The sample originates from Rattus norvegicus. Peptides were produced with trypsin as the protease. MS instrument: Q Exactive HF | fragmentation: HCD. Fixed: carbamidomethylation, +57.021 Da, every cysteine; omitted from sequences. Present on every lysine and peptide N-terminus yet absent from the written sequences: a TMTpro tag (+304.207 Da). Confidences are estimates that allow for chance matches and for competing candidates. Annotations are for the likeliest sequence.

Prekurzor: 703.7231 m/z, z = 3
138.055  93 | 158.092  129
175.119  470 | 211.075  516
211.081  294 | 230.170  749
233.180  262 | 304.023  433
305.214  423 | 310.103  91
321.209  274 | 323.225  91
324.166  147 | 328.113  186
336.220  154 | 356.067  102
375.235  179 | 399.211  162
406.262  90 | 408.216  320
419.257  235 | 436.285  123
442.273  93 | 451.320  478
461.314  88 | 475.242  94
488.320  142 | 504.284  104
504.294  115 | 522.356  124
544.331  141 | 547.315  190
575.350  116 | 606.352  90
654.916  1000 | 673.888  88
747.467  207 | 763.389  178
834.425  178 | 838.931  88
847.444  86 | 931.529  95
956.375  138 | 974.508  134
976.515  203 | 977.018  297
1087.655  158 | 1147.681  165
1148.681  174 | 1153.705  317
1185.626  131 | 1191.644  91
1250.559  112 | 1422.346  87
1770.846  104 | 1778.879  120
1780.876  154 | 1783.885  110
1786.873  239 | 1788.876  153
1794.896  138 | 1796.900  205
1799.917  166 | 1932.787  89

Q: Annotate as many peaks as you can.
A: y1+ 451.320; y2+ 522.356; y4+ 747.467; y7+ 1087.655; y7++ 544.331; y10++ 673.888; b1+ 419.257; b2+ 547.315; b4+ 763.389; b5+ 834.425; a3+ 606.352; cleaved tag 305.214

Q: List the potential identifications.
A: NQSEASTPSRPQAK [near certain, 99%]